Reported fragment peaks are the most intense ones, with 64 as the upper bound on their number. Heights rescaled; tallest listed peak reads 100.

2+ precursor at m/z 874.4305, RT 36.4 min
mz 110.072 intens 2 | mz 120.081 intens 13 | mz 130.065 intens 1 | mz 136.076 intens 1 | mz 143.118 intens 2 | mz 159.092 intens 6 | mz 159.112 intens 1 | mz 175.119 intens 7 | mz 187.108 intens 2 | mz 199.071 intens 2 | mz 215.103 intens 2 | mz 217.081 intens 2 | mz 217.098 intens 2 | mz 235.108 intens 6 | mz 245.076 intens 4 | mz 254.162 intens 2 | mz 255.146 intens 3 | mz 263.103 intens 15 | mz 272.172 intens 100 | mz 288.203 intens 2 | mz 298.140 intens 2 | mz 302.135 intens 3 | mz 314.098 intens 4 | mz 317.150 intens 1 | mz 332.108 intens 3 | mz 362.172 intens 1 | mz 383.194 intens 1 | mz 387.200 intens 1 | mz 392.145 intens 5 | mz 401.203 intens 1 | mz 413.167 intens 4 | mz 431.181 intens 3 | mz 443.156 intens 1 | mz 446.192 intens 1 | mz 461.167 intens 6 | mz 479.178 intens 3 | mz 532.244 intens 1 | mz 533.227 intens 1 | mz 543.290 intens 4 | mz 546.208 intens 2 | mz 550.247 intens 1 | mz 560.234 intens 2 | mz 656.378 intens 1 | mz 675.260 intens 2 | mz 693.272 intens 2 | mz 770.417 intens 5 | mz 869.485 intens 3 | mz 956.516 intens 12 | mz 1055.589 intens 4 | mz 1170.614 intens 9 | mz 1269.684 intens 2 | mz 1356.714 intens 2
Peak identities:
m/z 175.119: y1 +R
m/z 272.172: y2 +P
m/z 387.200: y3 +D
m/z 543.290: y5 +GV
m/z 656.378: y6 +L
m/z 770.417: y7 +N
m/z 869.485: y8 +V
m/z 956.516: y9 +S
m/z 1055.589: y10 +V
m/z 1170.614: y11 +D
m/z 1269.684: y12 +V
m/z 1356.714: y13 +S
m/z 263.103: b2 +FD
m/z 392.145: b3 +E
m/z 479.178: b4 +S
m/z 693.272: b6 +VD
m/z 254.162: y2-H2O
m/z 255.146: y2-NH3
m/z 461.167: b4-H2O
m/z 560.234: b5-H2O
m/z 675.260: b6-H2O
m/z 235.108: a2
m/z 159.112: int. SV-CO
m/z 187.108: int. SV
m/z 199.071: int. ES-H2O
m/z 215.103: int. VD
m/z 217.081: int. ES
m/z 245.076: int. DE
m/z 302.135: int. SVD
m/z 314.098: int. DES-H2O
m/z 332.108: int. DES
m/z 401.203: int. SVDV
m/z 431.181: int. DESV
m/z 120.081: imm. F
Call: FDESVDVSVNLGVDPR
Probability correct: 99%
PTMs: none
Elemental formula: C75H118N20O28
Bonds covered: 13 of 15
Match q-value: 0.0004

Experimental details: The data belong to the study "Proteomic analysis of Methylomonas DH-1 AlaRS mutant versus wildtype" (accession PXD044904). Organism(s): Methylomonas sp. Experimental condition: strain: DH-1; material: cells; medium: nitrate mineral salts medium with 20% methane. For digestion, trypsin was used. How were the spectra acquired? On Q Exactive Plus, using HCD.